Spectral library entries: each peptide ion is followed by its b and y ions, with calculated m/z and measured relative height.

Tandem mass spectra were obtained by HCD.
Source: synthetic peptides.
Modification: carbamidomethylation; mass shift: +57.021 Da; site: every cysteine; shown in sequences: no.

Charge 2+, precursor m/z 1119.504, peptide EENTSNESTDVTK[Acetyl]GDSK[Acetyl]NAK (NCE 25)
<pre>
218.150 | 50 = y2
332.193 | 110 = y3
474.183 | 40 = b4
502.298 | 110 = y4
589.330 | 230 = y5
704.357 | 110 = y6
761.379 | 889 = y7
804.301 | 160 = b7
931.484 | 390 = y8
933.440 | 50 = y17++
990.461 | 130 = y18++
1032.532 | 999 = y9
1107.407 | 90 = b10
1131.600 | 200 = y10
1206.476 | 150 = b11
1246.627 | 350 = y11
1347.675 | 210 = y12
1434.707 | 480 = y13
1477.629 | 100 = b13
1563.750 | 100 = y14
1677.793 | 140 = y15
1764.825 | 130 = y16
</pre>

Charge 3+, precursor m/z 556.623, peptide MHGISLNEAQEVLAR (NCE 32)
<pre>
175.119 | 304 = y1
246.156 | 217 = y2
269.107 | 130 = b2
294.179 | 43 = y5++
326.128 | 109 = b3
358.208 | 43 = y6++
359.240 | 391 = y3
377.189 | 87 = b7++
439.212 | 109 = b4
441.711 | 239 = b8++
458.309 | 565 = y4
477.229 | 43 = b9++
526.244 | 174 = b5
587.351 | 956 = y5
639.328 | 304 = b6
715.410 | 999 = y6
753.371 | 369 = b7
786.447 | 326 = y7
882.414 | 326 = b8
915.489 | 87 = y8
953.451 | 152 = b9
1029.532 | 22 = y9
1081.510 | 22 = b10
1210.552 | 43 = b11
</pre>

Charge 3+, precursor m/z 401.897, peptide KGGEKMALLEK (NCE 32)
<pre>
147.113 | 999 = y1
186.124 | 41 = b2
276.155 | 530 = y2
316.165 | 184 = b6++
372.188 | 265 = b4
389.239 | 530 = y3
408.226 | 41 = b8++
500.283 | 367 = b5
502.324 | 387 = y4
529.289 | 61 = b10++
538.294 | 265 = y10++
573.361 | 693 = y5
631.323 | 61 = b6
702.360 | 102 = b7
704.401 | 265 = y6
815.444 | 61 = b8
832.496 | 41 = y7
</pre>